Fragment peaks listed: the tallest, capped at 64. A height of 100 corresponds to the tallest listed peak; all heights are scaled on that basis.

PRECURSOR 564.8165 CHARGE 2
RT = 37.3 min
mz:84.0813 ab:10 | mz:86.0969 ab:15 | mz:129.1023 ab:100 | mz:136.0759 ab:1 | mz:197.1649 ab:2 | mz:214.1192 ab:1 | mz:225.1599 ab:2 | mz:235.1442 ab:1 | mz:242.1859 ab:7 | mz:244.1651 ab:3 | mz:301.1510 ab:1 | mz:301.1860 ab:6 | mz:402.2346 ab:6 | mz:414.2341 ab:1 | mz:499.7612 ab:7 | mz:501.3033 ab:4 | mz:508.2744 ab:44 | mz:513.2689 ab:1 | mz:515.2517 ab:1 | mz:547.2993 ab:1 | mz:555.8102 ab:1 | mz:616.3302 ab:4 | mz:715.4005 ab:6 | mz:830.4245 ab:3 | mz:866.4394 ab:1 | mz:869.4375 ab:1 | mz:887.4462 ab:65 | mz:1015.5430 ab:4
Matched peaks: {"244.1651": "y2 +PK", "301.1860": "y3 +G", "402.2346": "y4 +T", "501.3033": "y5 +V", "616.3302": "y6 +D", "715.4005": "y7 +V", "830.4245": "y8 +D", "887.4462": "y9 +G", "1015.5430": "y10 +K", "508.2744": "y10++", "242.1859": "b2 +IK", "414.2341": "b4 +GD", "129.1023": "y1-H2O", "869.4375": "y9-H2O", "499.7612": "y10-NH3++", "225.1599": "b2-NH3", "555.8102": "p-H2O++", "301.1510": "int(KGD)", "84.0813": "imm K-NH3", "86.0969": "imm L/I"}
Suggested sequence: IKGDVDVTGPK (prob. 98%)
Formula: C49H85N13O17; Share of listed intensity explained: 96%; Cleavages seen: 9 of 10; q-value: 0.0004; Protein match: Neuroblast differentiation-associated protein AHNAK (AHNAK, Q09666); Organism: Homo sapiens; Neutral mass: 1127.618 Da; Residues the ladder does not order: P10-K11

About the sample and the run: The study covers Homo sapiens and Mus musculus. Enzyme: trypsin. Acquired on Q Exactive.